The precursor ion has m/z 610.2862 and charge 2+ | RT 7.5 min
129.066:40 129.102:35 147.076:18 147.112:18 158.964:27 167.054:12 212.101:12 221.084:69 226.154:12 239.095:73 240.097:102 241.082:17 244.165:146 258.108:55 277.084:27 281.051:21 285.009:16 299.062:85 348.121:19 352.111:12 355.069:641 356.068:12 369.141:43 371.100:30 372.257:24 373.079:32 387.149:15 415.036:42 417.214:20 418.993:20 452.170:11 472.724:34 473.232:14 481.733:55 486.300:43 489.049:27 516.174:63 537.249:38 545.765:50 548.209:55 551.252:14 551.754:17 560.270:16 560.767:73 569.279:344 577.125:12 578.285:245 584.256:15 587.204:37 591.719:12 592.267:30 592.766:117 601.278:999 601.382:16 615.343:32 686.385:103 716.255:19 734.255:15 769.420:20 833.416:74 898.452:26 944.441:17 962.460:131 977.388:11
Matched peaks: 129.102 [y1-18], 147.112 [y1], 226.154 [y2-18], 240.097 [b2-18], 241.082 [b2-17], 244.165 [y2], 258.108 [b2], 277.084 [internal EM[+15.9949]], 348.121 [internal EM[+15.9949]A], 369.141 [b3-18], 372.257 [y3], 387.149 [b3], 417.214 [y7^2], 472.724 [y8-18^2], 481.733 [y8^2], 486.300 [y4], 516.174 [b4-18], 537.249 [y9-17^2], 545.765 [y9^2], 578.285 [precursor-64^2], 587.204 [b5-18], 601.278 [precursor-18^2], 615.343 [y5], 686.385 [y6], 716.255 [b6-18], 734.255 [b6], 769.420 [y7-64], 833.416 [y7], 944.441 [y8-18], 962.460 [y8]
Proposed peptides:
#1 EQEM[+15.9949]AENKPK (prob. 0.99)
Mods: oxidation on M4
Formula: C49H82N14O20S
Calculated monoisotopic mass: 1218.5551 Da
Precursor error: +2.3 ppm
Bonds covered: 9 of 9
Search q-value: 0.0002
Neutral mass: 1218.558 Da

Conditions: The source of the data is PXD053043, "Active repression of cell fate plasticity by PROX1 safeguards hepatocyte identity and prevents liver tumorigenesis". Organism: Mus musculus. The study asks whether lineage-specific repressors such as PROX1 actively suppress alternative cell fates to safeguard hepatocyte identity and prevent liver cancer. For the proteomics part, PROX1 was immunoprecipitated from nuclear lysates of mouse liver and hippocampus, with control IgG pull-downs, to identify PROX1 interaction partners. The sample: strain: C57BL/6N; extract: nuclear lysate immunoprecipitation. The protease here was trypsin. Peptides were fragmented with HCD and the spectra were recorded on Orbitrap Exploris 480.